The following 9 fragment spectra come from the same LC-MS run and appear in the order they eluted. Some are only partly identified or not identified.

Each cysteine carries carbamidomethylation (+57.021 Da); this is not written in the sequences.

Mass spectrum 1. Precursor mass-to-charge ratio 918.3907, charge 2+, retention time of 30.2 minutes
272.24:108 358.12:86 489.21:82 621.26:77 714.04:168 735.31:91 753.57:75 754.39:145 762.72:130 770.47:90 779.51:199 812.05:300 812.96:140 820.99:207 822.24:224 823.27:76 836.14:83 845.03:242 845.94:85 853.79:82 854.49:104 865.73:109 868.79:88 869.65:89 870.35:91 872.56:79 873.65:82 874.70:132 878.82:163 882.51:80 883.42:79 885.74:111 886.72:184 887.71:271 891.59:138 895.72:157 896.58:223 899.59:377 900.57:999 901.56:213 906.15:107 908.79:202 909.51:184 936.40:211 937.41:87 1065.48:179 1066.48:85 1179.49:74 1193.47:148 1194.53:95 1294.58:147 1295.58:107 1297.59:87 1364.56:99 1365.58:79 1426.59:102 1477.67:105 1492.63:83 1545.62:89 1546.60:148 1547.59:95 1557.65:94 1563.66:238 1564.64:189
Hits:
1. YFTETQENSNM[+15.9949]MAPR picked at isotope +1, probability 0.60
2. YFTETQENSNMM[+15.9949]APR picked at isotope +1, probability 0.35
The doubt is over which residue is modified.
Matched peaks (best match):
272.24 108 y2
358.12 86 ?
489.21 82 ?
621.26 77 y5
714.04 168 ?
735.31 91 y6
753.57 75 ?
754.39 145 ?
762.72 130 ?
770.47 90 b6
779.51 199 ?
812.05 300 ?
812.96 140 ?
820.99 207 ?
822.24 224 y7
823.27 76 y7 13C
836.14 83 ?
845.03 242 ?
845.94 85 ?
853.79 82 ?
854.49 104 ?
865.73 109 ?
868.79 88 ?
869.65 89 ?
870.35 91 ?
872.56 79 ?
873.65 82 ?
874.70 132 ?
878.82 163 ?
882.51 80 ?
883.42 79 ?
885.74 111 ?
886.72 184 ?
887.71 271 ?
891.59 138 ?
895.72 157 ?
896.58 223 ?
899.59 377 b7
900.57 999 ?
901.56 213 ?
906.15 107 ?
908.79 202 parent-H2O^2+
909.51 184 ?
936.40 211 y8
937.41 87 y8 13C
1065.48 179 y9
1066.48 85 y9 13C
1179.49 74 ?
1193.47 148 y10
1194.53 95 y10 13C
1294.58 147 y11
1295.58 107 y11 13C
1297.59 87 ?
1364.56 99 ?
1365.58 79 ?
1426.59 102 ?
1477.67 105 ?
1492.63 83 b12
1545.62 89 b13-H2O
1546.60 148 b13-NH3
1547.59 95 b13-NH3 13C
1557.65 94 ?
1563.66 238 b13
1564.64 189 b13 13C

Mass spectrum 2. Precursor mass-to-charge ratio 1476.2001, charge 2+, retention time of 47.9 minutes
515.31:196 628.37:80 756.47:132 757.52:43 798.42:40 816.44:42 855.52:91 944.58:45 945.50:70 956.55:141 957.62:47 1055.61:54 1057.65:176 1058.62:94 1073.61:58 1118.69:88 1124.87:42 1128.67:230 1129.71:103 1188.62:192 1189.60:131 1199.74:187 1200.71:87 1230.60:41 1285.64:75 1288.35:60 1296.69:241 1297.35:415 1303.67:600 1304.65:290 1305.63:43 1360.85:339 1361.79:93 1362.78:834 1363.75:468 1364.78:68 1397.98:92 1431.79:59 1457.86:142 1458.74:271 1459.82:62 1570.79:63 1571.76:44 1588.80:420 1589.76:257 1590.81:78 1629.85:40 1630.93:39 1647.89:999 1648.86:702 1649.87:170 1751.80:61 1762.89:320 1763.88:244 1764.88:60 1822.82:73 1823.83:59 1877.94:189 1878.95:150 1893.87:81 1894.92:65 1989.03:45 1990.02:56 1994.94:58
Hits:
1. VGSDGSAELKEDDGIDYAATTVQLPGGER picked at isotope +1, probability 0.99
Mods: none; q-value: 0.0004
Matched peaks:
515.31 196 y5
628.37 80 y6
756.47 132 y7
757.52 43 y7 13C
798.42 40 b9-H2O
816.44 42 b9
855.52 91 y8
944.58 45 b10
945.50 70 ?
956.55 141 y9
957.62 47 y9 13C
1055.61 54 b11-H2O
1057.65 176 y10
1058.62 94 y10 13C
1073.61 58 b11
1118.69 88 ?
1124.87 42 y21^2+
1128.67 230 y11
1129.71 103 y11 13C
1188.62 192 b12
1189.60 131 b12 13C
1199.74 187 y12
1200.71 87 y12 13C
1230.60 41 ?
1285.64 75 b13-H2O
1288.35 60 ?
1296.69 241 y25^2+
1297.35 415 ?
1303.67 600 b13
1304.65 290 b13 13C
1305.63 43 ?
1360.85 339 b14
1361.79 93 b14 13C
1362.78 834 y13
1363.75 468 y13 13C
1364.78 68 ?
1397.98 92 y27^2+
1431.79 59 ?
1457.86 142 ?
1458.74 271 ?
1459.82 62 ?
1570.79 63 b16-H2O
1571.76 44 ?
1588.80 420 b16
1589.76 257 b16 13C
1590.81 78 ?
1629.85 40 y16-H2O
1630.93 39 ?
1647.89 999 y16
1648.86 702 y16 13C
1649.87 170 ?
1751.80 61 b17
1762.89 320 y17
1763.88 244 y17 13C
1764.88 60 ?
1822.82 73 b18
1823.83 59 b18 13C
1877.94 189 y18
1878.95 150 y18 13C
1893.87 81 b19
1894.92 65 b19 13C
1989.03 45 y19-H2O
1990.02 56 ?
1994.94 58 b20

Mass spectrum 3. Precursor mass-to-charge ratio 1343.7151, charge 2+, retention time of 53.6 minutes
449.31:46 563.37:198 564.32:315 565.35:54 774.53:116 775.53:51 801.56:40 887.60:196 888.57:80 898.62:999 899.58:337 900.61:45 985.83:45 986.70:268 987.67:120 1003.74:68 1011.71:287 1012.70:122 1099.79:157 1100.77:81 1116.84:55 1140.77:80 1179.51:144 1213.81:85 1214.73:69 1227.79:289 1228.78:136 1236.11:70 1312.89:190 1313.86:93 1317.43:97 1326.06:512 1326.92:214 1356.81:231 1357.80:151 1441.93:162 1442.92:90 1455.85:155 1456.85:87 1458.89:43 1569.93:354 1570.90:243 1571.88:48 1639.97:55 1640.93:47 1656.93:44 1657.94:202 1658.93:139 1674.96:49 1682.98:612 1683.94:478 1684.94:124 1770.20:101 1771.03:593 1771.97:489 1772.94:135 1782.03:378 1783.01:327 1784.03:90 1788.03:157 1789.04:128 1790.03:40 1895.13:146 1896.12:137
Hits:
1. QSLHDPLLVLNVESELPGGAAEAAVR picked at isotope +1, probability 0.98
Mods: none; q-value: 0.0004
Matched peaks:
449.31 46 b4-NH3
563.37 198 b5-H2O
564.32 315 b5-NH3
565.35 54 b5-NH3 13C
774.53 116 b7-NH3
775.53 51 b7-NH3 13C
801.56 40 y9
887.60 196 b8-NH3
888.57 80 b8-NH3 13C
898.62 999 y10
899.58 337 y10 13C
900.61 45 ?
985.83 45 b9-H2O
986.70 268 b9-NH3
987.67 120 b9-NH3 13C
1003.74 68 b9
1011.71 287 y11
1012.70 122 y11 13C
1099.79 157 b10-NH3
1100.77 81 b10-NH3 13C
1116.84 55 b10
1140.77 80 y12
1179.51 144 y23^2+
1213.81 85 b11-NH3
1214.73 69 b11-NH3 13C
1227.79 289 y13
1228.78 136 y13 13C
1236.11 70 y24^2+
1312.89 190 b12-NH3
1313.86 93 b12-NH3 13C
1317.43 97 ?
1326.06 512 ?
1326.92 214 ?
1356.81 231 y14
1357.80 151 y14 13C
1441.93 162 b13-NH3
1442.92 90 b13-NH3 13C
1455.85 155 y15
1456.85 87 y15 13C
1458.89 43 b13
1569.93 354 y16
1570.90 243 y16 13C
1571.88 48 ?
1639.97 55 ?
1640.93 47 ?
1656.93 44 b15-H2O
1657.94 202 b15-NH3
1658.93 139 b15-NH3 13C
1674.96 49 b15
1682.98 612 y17
1683.94 478 y17 13C
1684.94 124 ?
1770.20 101 ?
1771.03 593 b16-NH3
1771.97 489 b16-NH3 13C
1772.94 135 ?
1782.03 378 y18
1783.01 327 y18 13C
1784.03 90 ?
1788.03 157 b16
1789.04 128 b16 13C
1790.03 40 ?
1895.13 146 y19
1896.12 137 y19 13C

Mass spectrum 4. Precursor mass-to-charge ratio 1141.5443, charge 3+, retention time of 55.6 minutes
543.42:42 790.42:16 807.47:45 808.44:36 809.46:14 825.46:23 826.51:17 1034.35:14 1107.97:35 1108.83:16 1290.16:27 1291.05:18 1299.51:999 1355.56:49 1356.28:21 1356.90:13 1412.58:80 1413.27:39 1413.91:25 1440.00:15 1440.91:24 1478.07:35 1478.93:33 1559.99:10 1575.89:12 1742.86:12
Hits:
1. ESSYMNIPTIAFCDTDSPLTHVDVAIPANNK picked at isotope +2, probability 0.75
2. ESSYMNIPTIAFCDTDSPLTHVDVAIPANN[+0.9840]K picked at isotope +1, probability 0.05
3. ESSYMNIPTIAFCDTDSPLTHVDVAIPAN[+0.9840]NK picked at isotope +1, probability 0.05
Deamidation and a 13C precursor both add about 1 Da.
Matched peaks (best match):
543.42 42 y5
790.42 16 ?
807.47 45 b7-H2O
808.44 36 ?
809.46 14 ?
825.46 23 b7
826.51 17 ?
1034.35 14 ?
1107.97 35 y20^2+
1108.83 16 ?
1290.16 27 ?
1291.05 18 ?
1299.51 999 ?
1355.56 49 y25^2+
1356.28 21 ?
1356.90 13 ?
1412.58 80 y26^2+
1413.27 39 ?
1413.91 25 ?
1440.00 15 ?
1440.91 24 ?
1478.07 35 y27^2+
1478.93 33 ?
1559.99 10 ?
1575.89 12 y15
1742.86 12 ?

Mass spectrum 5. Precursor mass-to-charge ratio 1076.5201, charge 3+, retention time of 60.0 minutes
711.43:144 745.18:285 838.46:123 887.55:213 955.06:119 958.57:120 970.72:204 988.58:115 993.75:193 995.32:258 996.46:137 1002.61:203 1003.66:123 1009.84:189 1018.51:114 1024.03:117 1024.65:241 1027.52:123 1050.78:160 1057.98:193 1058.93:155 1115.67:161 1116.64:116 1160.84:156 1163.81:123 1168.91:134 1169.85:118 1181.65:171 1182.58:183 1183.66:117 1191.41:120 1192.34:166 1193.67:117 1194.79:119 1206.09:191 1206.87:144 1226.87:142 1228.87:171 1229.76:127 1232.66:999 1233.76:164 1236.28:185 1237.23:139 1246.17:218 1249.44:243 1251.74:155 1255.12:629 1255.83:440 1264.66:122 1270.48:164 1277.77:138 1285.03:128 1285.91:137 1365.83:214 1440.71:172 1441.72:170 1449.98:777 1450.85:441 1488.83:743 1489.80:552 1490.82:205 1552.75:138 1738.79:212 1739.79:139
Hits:
1. TVKPDFSNFDENSAWPYLLDEFVDHIK picked at isotope +1, probability 0.90
Mods: none; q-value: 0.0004
Matched peaks:
711.43 144 ?
745.18 285 y12^2+
838.46 123 ?
887.55 213 y7
955.06 119 ?
958.57 120 ?
970.72 204 ?
988.58 115 ?
993.75 193 ?
995.32 258 ?
996.46 137 ?
1002.61 203 y8
1003.66 123 y8 13C
1009.84 189 y25^3+
1018.51 114 b9-H2O
1024.03 117 ?
1024.65 241 ?
1027.52 123 ?
1050.78 160 ?
1057.98 193 ?
1058.93 155 ?
1115.67 161 y9
1116.64 116 y9 13C
1160.84 156 ?
1163.81 123 ?
1168.91 134 ?
1169.85 118 ?
1181.65 171 ?
1182.58 183 ?
1183.66 117 ?
1191.41 120 ?
1192.34 166 ?
1193.67 117 ?
1194.79 119 ?
1206.09 191 ?
1206.87 144 ?
1226.87 142 y20^2+
1228.87 171 y10
1229.76 127 y10 13C
1232.66 999 ?
1233.76 164 ?
1236.28 185 ?
1237.23 139 ?
1246.17 218 ?
1249.44 243 ?
1251.74 155 ?
1255.12 629 ?
1255.83 440 ?
1264.66 122 ?
1270.48 164 y21^2+
1277.77 138 ?
1285.03 128 ?
1285.91 137 ?
1365.83 214 ?
1440.71 172 ?
1441.72 170 ?
1449.98 777 y24^2+
1450.85 441 ?
1488.83 743 y12
1489.80 552 y12 13C
1490.82 205 ?
1552.75 138 b14
1738.79 212 b15
1739.79 139 b15 13C

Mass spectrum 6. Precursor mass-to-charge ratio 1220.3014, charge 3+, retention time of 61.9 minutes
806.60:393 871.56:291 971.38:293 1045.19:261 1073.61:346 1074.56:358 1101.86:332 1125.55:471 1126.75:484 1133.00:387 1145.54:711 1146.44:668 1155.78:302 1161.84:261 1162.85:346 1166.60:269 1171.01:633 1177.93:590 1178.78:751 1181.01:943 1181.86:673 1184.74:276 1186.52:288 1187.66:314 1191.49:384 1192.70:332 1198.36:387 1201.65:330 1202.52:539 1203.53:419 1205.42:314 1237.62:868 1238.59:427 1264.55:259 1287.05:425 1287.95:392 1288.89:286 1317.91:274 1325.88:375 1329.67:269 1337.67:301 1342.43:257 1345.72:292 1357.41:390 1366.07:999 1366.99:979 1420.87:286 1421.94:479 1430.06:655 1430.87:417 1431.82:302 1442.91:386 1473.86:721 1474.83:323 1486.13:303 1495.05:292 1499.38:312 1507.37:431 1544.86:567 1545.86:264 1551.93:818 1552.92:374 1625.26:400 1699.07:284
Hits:
1. FLFFNEQGTVLASNFTVEPAELKPLQALFN[+0.9840]DR picked at isotope +2, probability 0.75
2. FLFFNEQGTVLASNFTVEPAELKPLQ[+0.9840]ALFNDR picked at isotope +2, probability 0.10
Matched peaks (best match):
806.60 393 ?
871.56 291 y15^2+
971.38 293 y17^2+
1045.19 261 y18^2+
1073.61 346 ?
1074.56 358 y9
1101.86 332 ?
1125.55 471 ?
1126.75 484 ?
1133.00 387 ?
1145.54 711 y20^2+
1146.44 668 ?
1155.78 302 ?
1161.84 261 ?
1162.85 346 ?
1166.60 269 b10-NH3
1171.01 633 ?
1177.93 590 ?
1178.78 751 ?
1181.01 943 y21^2+
1181.86 673 ?
1184.74 276 y10-H2O
1186.52 288 ?
1187.66 314 ?
1191.49 384 ?
1192.70 332 ?
1198.36 387 ?
1201.65 330 ?
1202.52 539 y10
1203.53 419 y10 13C
1205.42 314 ?
1237.62 868 y22^2+
1238.59 427 ?
1264.55 259 ?
1287.05 425 y23^2+
1287.95 392 ?
1288.89 286 ?
1317.91 274 ?
1325.88 375 ?
1329.67 269 ?
1337.67 301 y24^2+
1342.43 257 ?
1345.72 292 ?
1357.41 390 ?
1366.07 999 ?
1366.99 979 ?
1420.87 286 ?
1421.94 479 ?
1430.06 655 ?
1430.87 417 ?
1431.82 302 ?
1442.91 386 ?
1473.86 721 ?
1474.83 323 ?
1486.13 303 ?
1495.05 292 y27^2+
1499.38 312 ?
1507.37 431 ?
1544.86 567 ?
1545.86 264 ?
1551.93 818 y28^2+
1552.92 374 ?
1625.26 400 y29^2+
1699.07 284 y30^2+

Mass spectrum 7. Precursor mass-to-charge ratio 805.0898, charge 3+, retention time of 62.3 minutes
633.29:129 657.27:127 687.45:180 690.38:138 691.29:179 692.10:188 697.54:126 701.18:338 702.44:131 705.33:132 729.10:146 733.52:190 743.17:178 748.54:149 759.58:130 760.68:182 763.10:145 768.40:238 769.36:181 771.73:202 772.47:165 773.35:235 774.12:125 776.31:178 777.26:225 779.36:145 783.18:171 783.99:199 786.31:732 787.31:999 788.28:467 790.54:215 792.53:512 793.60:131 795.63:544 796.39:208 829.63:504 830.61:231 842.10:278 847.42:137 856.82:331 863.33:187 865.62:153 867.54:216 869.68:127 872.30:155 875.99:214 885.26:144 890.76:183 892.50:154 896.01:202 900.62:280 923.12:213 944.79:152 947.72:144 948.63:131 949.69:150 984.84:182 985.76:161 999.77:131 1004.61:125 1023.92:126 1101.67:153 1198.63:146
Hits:
1. LYQVEYAMEAISNAGASIGLLAK picked at isotope +1, probability 0.90
Mods: none; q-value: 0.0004
Matched peaks:
633.29 129 b5
657.27 127 ?
687.45 180 ?
690.38 138 ?
691.29 179 ?
692.10 188 ?
697.54 126 ?
701.18 338 ?
702.44 131 ?
705.33 132 ?
729.10 146 ?
733.52 190 ?
743.17 178 ?
748.54 149 ?
759.58 130 ?
760.68 182 ?
763.10 145 ?
768.40 238 ?
769.36 181 ?
771.73 202 ?
772.47 165 y8
773.35 235 ?
774.12 125 ?
776.31 178 ?
777.26 225 ?
779.36 145 ?
783.18 171 ?
783.99 199 ?
786.31 732 ?
787.31 999 ?
788.28 467 ?
790.54 215 ?
792.53 512 b14^2+
793.60 131 ?
795.63 544 ?
796.39 208 ?
829.63 504 y9
830.61 231 y9 13C
842.10 278 ?
847.42 137 ?
856.82 331 b16^2+
863.33 187 ?
865.62 153 ?
867.54 216 b7
869.68 127 ?
872.30 155 ?
875.99 214 ?
885.26 144 ?
890.76 183 y18^2+
892.50 154 ?
896.01 202 ?
900.62 280 y10
923.12 213 ?
944.79 152 ?
947.72 144 ?
948.63 131 ?
949.69 150 ?
984.84 182 ?
985.76 161 ?
999.77 131 ?
1004.61 125 y20^2+
1023.92 126 ?
1101.67 153 y12
1198.63 146 b10

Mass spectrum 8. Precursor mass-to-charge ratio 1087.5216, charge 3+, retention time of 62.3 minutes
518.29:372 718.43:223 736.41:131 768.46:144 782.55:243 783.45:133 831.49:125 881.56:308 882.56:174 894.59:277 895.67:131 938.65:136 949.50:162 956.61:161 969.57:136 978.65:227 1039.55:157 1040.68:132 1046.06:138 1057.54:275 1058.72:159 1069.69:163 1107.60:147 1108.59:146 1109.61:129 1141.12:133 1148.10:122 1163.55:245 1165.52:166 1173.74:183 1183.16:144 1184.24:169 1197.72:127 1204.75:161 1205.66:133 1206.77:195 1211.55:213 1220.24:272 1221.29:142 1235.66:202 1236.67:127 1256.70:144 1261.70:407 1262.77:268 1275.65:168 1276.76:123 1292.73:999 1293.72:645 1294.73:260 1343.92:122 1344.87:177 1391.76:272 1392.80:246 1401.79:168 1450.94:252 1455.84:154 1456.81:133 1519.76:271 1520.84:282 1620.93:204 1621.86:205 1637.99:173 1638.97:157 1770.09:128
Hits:
1. AFMEALSAGADVSM[+15.9949]IGQFGVGFYSAYLVADR picked at isotope +1, probability 0.85
Mods: oxidation on M14; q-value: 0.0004
Matched peaks:
518.29 372 ?
718.43 223 y6-H2O
736.41 131 y6
768.46 144 ?
782.55 243 ?
783.45 133 ?
831.49 125 ?
881.56 308 ?
882.56 174 ?
894.59 277 y8
895.67 131 y8 13C
938.65 136 ?
949.50 162 b10
956.61 161 ?
969.57 136 ?
978.65 227 ?
1039.55 157 y9-H2O
1040.68 132 y9-H2O 13C
1046.06 138 ?
1057.54 275 y9
1058.72 159 y9 13C
1069.69 163 ?
1107.60 147 ?
1108.59 146 ?
1109.61 129 ?
1141.12 133 ?
1148.10 122 ?
1163.55 245 b12
1165.52 166 ?
1173.74 183 ?
1183.16 144 ?
1184.24 169 ?
1197.72 127 ?
1204.75 161 y10
1205.66 133 y10 13C
1206.77 195 ?
1211.55 213 ?
1220.24 272 y23^2+
1221.29 142 ?
1235.66 202 ?
1236.67 127 ?
1256.70 144 ?
1261.70 407 y11
1262.77 268 ?
1275.65 168 ?
1276.76 123 ?
1292.73 999 ?
1293.72 645 ?
1294.73 260 ?
1343.92 122 ?
1344.87 177 ?
1391.76 272 ?
1392.80 246 ?
1401.79 168 ?
1450.94 252 ?
1455.84 154 y28^2+
1456.81 133 ?
1519.76 271 ?
1520.84 282 ?
1620.93 204 ?
1621.86 205 ?
1637.99 173 ?
1638.97 157 ?
1770.09 128 ?

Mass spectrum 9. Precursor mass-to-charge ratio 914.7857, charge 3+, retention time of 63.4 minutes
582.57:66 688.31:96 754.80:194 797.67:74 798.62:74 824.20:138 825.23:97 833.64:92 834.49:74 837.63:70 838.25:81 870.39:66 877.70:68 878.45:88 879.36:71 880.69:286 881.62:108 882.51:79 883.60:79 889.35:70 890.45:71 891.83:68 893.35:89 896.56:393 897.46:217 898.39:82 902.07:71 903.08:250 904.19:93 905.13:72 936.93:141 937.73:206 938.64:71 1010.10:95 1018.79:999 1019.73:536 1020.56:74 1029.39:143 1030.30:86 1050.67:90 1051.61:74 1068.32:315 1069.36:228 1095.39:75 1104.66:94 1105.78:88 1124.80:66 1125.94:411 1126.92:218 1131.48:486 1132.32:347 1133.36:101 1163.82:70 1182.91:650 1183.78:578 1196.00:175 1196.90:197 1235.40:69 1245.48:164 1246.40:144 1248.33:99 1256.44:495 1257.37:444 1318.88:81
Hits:
1. DNFNDVYIIYELMDTDLHQIIR picked at isotope +2, probability 0.80
Matched peaks:
582.57 66 ?
688.31 96 b6-NH3
754.80 194 ?
797.67 74 ?
798.62 74 ?
824.20 138 y13^2+
825.23 97 ?
833.64 92 ?
834.49 74 ?
837.63 70 ?
838.25 81 ?
870.39 66 ?
877.70 68 ?
878.45 88 ?
879.36 71 ?
880.69 286 y14^2+
881.62 108 ?
882.51 79 ?
883.60 79 ?
889.35 70 ?
890.45 71 ?
891.83 68 ?
893.35 89 ?
896.56 393 ?
897.46 217 ?
898.39 82 ?
902.07 71 ?
903.08 250 ?
904.19 93 ?
905.13 72 ?
936.93 141 y15^2+
937.73 206 ?
938.64 71 ?
1010.10 95 ?
1018.79 999 y16^2+
1019.73 536 ?
1020.56 74 ?
1029.39 143 ?
1030.30 86 ?
1050.67 90 ?
1051.61 74 ?
1068.32 315 y17^2+
1069.36 228 ?
1095.39 75 ?
1104.66 94 ?
1105.78 88 ?
1124.80 66 ?
1125.94 411 y18^2+
1126.92 218 ?
1131.48 486 ?
1132.32 347 ?
1133.36 101 ?
1163.82 70 ?
1182.91 650 y19^2+
1183.78 578 ?
1196.00 175 ?
1196.90 197 ?
1235.40 69 ?
1245.48 164 ?
1246.40 144 ?
1248.33 99 ?
1256.44 495 y20^2+
1257.37 444 ?
1318.88 81 ?

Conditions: The sample analysed here came from Chlamydomonas reinhardtii. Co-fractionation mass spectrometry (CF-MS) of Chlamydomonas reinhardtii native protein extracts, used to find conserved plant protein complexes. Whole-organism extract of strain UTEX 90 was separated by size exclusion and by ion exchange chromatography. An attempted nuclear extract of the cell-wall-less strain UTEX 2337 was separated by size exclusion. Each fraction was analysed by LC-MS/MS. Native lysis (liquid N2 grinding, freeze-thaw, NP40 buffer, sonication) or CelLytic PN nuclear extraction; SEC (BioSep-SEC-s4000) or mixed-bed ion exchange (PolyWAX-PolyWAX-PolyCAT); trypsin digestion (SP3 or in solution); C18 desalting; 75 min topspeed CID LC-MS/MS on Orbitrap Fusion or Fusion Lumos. Sample conditions: run type: fraction series; material: whole cells; fraction: 50. The proteins underwent trypsin digestion. Fragmentation by CID. Fragment m/z values are accurate only to about 0.5.